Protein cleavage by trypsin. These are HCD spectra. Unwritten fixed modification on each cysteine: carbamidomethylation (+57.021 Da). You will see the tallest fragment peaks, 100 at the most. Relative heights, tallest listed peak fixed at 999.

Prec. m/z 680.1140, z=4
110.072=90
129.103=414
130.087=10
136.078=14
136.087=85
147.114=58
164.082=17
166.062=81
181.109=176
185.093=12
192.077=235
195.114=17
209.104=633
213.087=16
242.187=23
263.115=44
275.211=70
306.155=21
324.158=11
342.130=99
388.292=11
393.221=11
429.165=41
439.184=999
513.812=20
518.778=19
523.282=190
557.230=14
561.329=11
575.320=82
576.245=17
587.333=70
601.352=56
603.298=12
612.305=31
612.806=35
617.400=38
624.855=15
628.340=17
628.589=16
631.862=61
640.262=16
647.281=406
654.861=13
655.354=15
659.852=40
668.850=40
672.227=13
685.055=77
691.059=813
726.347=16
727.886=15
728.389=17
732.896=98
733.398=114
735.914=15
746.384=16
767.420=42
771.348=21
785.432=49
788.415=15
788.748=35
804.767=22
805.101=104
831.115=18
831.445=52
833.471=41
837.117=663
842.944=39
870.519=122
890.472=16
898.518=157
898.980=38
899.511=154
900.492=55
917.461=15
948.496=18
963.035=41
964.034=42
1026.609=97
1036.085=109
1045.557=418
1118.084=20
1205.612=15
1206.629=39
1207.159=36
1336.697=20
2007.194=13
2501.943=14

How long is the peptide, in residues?
Number of residues: 24.

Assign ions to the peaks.
immonium H (110.07); y1-H2O (129.10); y1-NH3 (130.09); y1 (147.11); a2 (181.11); internal PS (185.09); internal PP (195.11); b2 (209.10); internal DP (213.09); internal IK (242.19); y2 (275.21); b3 (306.16); internal PPE (324.16); internal PED (342.13); y3 (388.29); internal PDTD (429.17); internal PPED (439.18); y9++ (523.28); y10++ (587.33); internal PRLSF (601.35); y5 (617.40); b6 (647.28); y18+++ (691.06); y13++ (735.91); y21+++ (804.77); y7 (833.47); y22+++ (837.12); y8 (948.50); y18++ (1036.09); y9 (1045.56)

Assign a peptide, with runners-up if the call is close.
AHPPEDPRLSFPSIKPDTDQTLKK (99%)